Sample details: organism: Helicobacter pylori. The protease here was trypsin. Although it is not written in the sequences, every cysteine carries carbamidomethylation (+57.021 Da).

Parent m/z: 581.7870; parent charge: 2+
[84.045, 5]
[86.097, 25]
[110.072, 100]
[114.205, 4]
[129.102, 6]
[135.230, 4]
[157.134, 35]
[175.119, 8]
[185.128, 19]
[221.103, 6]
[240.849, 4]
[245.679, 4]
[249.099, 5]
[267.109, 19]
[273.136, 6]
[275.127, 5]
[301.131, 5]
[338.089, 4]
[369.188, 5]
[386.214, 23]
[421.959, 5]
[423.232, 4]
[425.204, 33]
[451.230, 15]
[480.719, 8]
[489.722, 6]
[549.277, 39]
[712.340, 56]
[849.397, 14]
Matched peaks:
mz,ion
175.119,y1
386.214,y3
549.277,y4
712.340,y5
849.397,y6
425.204,y6(2+)
489.722,y7(2+)
185.128,b2
451.230,b4
369.188,y3-NH3
480.719,y7-H2O(2+)
157.134,a2
423.232,a4
249.099,int(EH-H2O)
267.109,int(EH)
273.136,int(HY-CO)
301.131,int(HY)
84.045,imm E-H2O
86.097,imm L/I
110.072,imm H
Leading candidate: ALEHYYPNR - 99%
Modifications: none; Molecular formula: C53H75N15O15; Calculated mass: 1161.5567 Da; Precursor error: +2.4 ppm; Explained intensity: 91%; Backbone bonds with an ion: 6 of 8; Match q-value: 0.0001; Order taken from the database: A1-L2, P7-N8